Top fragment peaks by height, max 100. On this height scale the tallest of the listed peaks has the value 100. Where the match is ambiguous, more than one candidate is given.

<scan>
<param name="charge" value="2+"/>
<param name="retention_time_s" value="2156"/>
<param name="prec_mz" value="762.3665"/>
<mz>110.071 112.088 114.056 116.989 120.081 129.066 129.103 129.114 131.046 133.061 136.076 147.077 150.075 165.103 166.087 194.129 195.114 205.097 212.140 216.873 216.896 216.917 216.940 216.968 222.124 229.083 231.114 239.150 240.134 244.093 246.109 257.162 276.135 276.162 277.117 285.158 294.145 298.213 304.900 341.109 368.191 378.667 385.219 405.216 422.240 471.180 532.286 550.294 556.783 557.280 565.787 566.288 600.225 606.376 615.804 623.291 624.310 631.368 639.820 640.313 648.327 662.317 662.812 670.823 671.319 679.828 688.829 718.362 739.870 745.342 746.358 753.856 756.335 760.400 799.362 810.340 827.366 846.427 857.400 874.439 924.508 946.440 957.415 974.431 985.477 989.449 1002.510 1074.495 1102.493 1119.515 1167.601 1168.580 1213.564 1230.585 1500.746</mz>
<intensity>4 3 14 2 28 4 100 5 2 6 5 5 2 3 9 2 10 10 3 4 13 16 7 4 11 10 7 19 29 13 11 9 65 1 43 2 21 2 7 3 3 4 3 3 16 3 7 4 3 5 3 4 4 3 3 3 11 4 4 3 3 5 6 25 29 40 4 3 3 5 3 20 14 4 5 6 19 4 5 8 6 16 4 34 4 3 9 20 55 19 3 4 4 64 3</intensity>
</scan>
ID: (+42.01)-ADQNERAFQKQF
Confidence: very high
Alternatives: none in contention
Elemental formula: C66H98N20O22; Monoisotopic mass: 1522.7165 Da; Taxon: Hermetia illucens
Marked peaks:
166.087 y1
294.145 y2
422.240 y3
550.294 y4
924.508 y7
1167.601 y9
648.327 y10(2+)
114.056 b1
229.083 b2
471.180 b4
600.225 b5
756.335 b6
378.667 b6(2+)
827.366 b7
974.431 b8
1102.493 b9
1230.585 b10
615.804 b10(2+)
679.828 b11(2+)
276.135 y2-H2O
277.117 y2-NH3
405.216 y3-NH3
532.286 y4-H2O
639.820 y10-NH3(2+)
810.340 b7-NH3
957.415 b8-NH3
1213.564 b10-NH3
670.823 b11-H2O(2+)
671.319 b11-NH3(2+)
946.440 a8
1074.495 a9
753.856 precursor-NH3(2+)
244.093 int DQ
257.162 int QK
385.219 int QKQ
112.088 imm R-NH3
120.081 imm F
129.114 imm R

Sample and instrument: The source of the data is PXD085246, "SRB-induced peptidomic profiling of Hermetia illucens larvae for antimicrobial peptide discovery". The sample was prepared from Hermetia illucens. The study looks for antimicrobial peptides that black soldier fly larvae make when challenged with the sulfate-reducing bacterium Desulfovibrio vulgaris. Fifth-instar larvae injected with D. vulgaris were compared with untreated control larvae by peptidomics, and upregulated peptides were screened as antimicrobial candidates. Recorded for this sample: material: whole larvae; time: fifth-instar larvae, 24 h after challenge; treatment: untreated control; extract: 8 M urea lysate, ultrafiltration filtrate (peptides). Measurement was carried out with no protease digestion. Acquisition details: instrument Q Exactive HF-X, fragmentation HCD.